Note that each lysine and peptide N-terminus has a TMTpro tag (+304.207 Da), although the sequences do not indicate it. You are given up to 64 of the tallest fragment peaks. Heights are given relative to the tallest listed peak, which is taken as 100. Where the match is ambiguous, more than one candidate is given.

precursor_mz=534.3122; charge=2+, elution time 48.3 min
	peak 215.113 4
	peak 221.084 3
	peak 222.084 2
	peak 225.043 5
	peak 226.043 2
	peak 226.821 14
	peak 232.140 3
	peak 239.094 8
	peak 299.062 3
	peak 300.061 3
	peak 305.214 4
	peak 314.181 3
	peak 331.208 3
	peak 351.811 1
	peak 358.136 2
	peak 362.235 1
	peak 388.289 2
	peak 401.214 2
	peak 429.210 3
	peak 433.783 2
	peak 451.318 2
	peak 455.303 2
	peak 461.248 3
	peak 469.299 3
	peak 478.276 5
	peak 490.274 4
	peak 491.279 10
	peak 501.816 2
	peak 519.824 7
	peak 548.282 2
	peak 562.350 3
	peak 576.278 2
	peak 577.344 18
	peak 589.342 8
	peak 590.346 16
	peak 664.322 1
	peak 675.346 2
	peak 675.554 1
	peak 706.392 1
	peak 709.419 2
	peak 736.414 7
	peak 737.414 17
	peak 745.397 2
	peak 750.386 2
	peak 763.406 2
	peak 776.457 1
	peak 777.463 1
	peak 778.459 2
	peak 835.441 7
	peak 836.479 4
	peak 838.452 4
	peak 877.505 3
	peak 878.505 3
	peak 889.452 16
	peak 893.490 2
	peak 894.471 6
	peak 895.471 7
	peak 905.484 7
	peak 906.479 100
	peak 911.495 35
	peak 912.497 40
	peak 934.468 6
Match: GEVFVGR
How sure: 0.99
Competing matches: -
Modified residues: only the fixed ones | Molecular formula: C42[13C]7H79N11[15N]2O13 | Explained intensity: 22% | Bond coverage: 5 of 6 | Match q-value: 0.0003
Interpreted peaks: y(2) (232.140); y(3) (331.208); y(4) (478.276); y(5) (577.344); y(6) (706.392); b(1) (362.235); b(2) (491.279); b(3) (590.346); b(4) (737.414); b(5) (836.479); y(2)-NH3 (215.113); y(3)-NH3 (314.181); y(4)-NH3 (461.248); a(3) (562.350); a(4) (709.419); tag ion (305.214)

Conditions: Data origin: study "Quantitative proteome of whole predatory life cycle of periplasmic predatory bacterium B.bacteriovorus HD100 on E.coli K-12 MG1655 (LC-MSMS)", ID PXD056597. The sample was obtained from Bdellovibrio bacteriovorus HD100. The sample: strain: HD100 and K-12 MG1655; material: cell pellet; genotype: wild type; medium: Ca/HEPES buffer. The protein sample was treated with trypsin for digestion. The spectra were recorded on Orbitrap Fusion Lumos.